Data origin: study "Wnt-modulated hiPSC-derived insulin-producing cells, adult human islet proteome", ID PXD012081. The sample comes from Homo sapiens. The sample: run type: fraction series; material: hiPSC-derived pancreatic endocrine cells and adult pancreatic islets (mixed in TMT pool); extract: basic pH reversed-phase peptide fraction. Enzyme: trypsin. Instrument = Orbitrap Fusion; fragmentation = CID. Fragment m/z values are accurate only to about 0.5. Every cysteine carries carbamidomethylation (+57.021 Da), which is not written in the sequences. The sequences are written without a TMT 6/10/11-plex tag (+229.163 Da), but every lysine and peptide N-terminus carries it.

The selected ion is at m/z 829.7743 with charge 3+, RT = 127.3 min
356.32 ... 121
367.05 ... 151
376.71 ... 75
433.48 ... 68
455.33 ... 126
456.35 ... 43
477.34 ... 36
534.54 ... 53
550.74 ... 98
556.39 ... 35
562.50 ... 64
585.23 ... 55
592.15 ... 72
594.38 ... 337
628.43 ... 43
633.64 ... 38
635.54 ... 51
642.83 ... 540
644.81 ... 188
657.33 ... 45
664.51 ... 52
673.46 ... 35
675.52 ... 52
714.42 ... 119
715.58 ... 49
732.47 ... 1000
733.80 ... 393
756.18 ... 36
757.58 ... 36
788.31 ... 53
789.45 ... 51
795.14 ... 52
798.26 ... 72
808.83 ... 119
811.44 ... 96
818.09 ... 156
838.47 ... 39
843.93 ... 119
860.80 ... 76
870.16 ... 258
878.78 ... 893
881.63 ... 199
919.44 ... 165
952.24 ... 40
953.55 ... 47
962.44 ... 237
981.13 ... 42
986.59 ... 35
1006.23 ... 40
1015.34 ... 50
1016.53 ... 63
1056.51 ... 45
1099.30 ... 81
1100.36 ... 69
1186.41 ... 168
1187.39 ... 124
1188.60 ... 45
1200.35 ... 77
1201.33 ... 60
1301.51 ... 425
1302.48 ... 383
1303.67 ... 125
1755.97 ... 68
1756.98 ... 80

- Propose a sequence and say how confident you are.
  SFSLSSNFTTPEEVPTGTK
Estimated confidence: 99%

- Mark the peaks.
  367.05: y5++ or b5-H2O++
477.34: y2
644.81: y10++
714.42: y5-H2O
715.58: y5-H2O iso1
732.47: y5
838.47: b6
878.78: b14++
952.24: b7
1056.51: b18++
1099.30: b8
1100.36: b8 iso1
1186.41: y9
1187.39: y9 iso1
1200.35: b9
1201.33: b9 iso1
1301.51: b10
1302.48: b10 iso1

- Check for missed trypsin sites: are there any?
  None present.